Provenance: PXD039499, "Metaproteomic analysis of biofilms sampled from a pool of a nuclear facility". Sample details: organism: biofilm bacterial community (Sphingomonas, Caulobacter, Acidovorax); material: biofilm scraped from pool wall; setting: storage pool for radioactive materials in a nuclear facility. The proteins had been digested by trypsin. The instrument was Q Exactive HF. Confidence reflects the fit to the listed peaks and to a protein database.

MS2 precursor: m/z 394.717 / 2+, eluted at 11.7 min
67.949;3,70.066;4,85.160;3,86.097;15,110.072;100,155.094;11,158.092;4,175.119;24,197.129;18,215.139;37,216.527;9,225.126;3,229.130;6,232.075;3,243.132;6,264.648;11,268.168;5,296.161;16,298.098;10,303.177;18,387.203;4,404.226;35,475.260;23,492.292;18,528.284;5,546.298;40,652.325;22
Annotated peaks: 175.119 -> y1 +R; 303.177 -> y3 +GA; 404.226 -> y4 +T; 475.260 -> y5 +A; 546.298 -> y6 +A; 243.132 -> b2 +EL; 158.092 -> y1-NH3; 229.130 -> y2-NH3; 387.203 -> y4-NH3; 528.284 -> y6-H2O; 264.648 -> y6-H2O^2; 225.126 -> b2-H2O; 296.161 -> b3-H2O; 215.139 -> a2; 86.097 -> imm. L/I
Peptide call: ELAATGAR (confident)
PTMs: none; Elemental formula: C32H57N11O12; Monoisotopic mass: 787.4188 Da; Explained intensity: 55%; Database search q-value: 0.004; Measured neutral mass: 787.419 Da; Order not fixed by the main ion series: E1-L2, G6-A7